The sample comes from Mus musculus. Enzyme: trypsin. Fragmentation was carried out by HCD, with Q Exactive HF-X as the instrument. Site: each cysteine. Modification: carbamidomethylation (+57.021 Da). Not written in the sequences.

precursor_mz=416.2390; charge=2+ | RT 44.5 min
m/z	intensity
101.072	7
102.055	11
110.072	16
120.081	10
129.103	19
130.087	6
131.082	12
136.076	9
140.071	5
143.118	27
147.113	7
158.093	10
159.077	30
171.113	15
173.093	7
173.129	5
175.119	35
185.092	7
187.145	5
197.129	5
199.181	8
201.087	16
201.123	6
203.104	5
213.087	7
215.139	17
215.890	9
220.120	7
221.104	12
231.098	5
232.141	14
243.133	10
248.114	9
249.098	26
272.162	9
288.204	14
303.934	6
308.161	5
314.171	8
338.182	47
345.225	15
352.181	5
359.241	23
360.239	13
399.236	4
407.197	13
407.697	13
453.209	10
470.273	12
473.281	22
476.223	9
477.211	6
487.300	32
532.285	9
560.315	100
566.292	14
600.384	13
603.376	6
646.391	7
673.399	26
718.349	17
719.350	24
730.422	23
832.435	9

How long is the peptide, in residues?
Number of residues: 8.

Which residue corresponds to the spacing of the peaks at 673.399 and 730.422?
A gap of 57.023 fits glycine (G), residue mass 57.021.

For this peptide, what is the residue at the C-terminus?
Arginine, i.e. R.

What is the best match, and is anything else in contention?
TGLSQLGR (very high)

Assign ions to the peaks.
101.072 immonium Q, 131.082 a2, 158.093 y1-NH3, 159.077 b2, 175.119 y1, 232.141 y2, 272.162 b3, 345.225 y3, 473.281 y4, 560.315 y5, 673.399 y6, 730.422 y7